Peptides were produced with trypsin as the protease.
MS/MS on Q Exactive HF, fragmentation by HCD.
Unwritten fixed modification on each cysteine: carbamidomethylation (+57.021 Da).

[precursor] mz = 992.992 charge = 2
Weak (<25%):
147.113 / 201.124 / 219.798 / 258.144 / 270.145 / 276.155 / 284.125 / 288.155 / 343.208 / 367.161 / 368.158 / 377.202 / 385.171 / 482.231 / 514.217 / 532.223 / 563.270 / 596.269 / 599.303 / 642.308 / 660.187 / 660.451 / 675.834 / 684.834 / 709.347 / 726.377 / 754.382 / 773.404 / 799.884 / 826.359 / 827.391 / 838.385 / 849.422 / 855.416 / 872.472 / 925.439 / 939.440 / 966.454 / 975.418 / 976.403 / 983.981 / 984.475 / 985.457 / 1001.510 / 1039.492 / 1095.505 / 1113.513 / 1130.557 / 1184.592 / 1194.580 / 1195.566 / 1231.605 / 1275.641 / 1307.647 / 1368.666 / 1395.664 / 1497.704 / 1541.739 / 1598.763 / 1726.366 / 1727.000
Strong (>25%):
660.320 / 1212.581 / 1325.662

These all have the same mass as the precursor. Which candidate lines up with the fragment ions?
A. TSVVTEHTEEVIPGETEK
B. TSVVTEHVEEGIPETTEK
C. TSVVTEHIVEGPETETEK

Pick A, TSVVTEHTEEVIPGETEK. The matched b and y ions number 23 for A, 13 for B and 13 for C.

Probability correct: 99%
Fragment matches: y1 = 147.113 | internal VT = 201.124 | y2-H2O = 258.144 | b3-H2O = 270.145 | y2 = 276.155 | internal PGE = 284.125 | b3 = 288.155 | internal TEH = 368.158 | y3 = 377.202 | internal PGET = 385.171 | internal PGETE = 514.217 | y5 = 563.270 | b6-H2O = 599.303 | y6-H2O = 642.308 | y6 = 660.320 | y12-H2O^2 = 675.834 | y12^2 = 684.834 | a7 = 726.377 | b7 = 754.382 | y7 = 773.404 | y14^2 = 799.884 | y15^2 = 849.422 | b8 = 855.416 | y8 = 872.472 | b9-H2O = 966.454 | prec-H2O^2 = 983.981 | b9 = 984.475 | y9 = 1001.510 | b10-H2O = 1095.505 | b10 = 1113.513 | y10 = 1130.557 | b11-H2O = 1194.580 | b11 = 1212.581 | y11 = 1231.605 | b12-H2O = 1307.647 | b12 = 1325.662 | y12 = 1368.666 | y13 = 1497.704 | y14 = 1598.763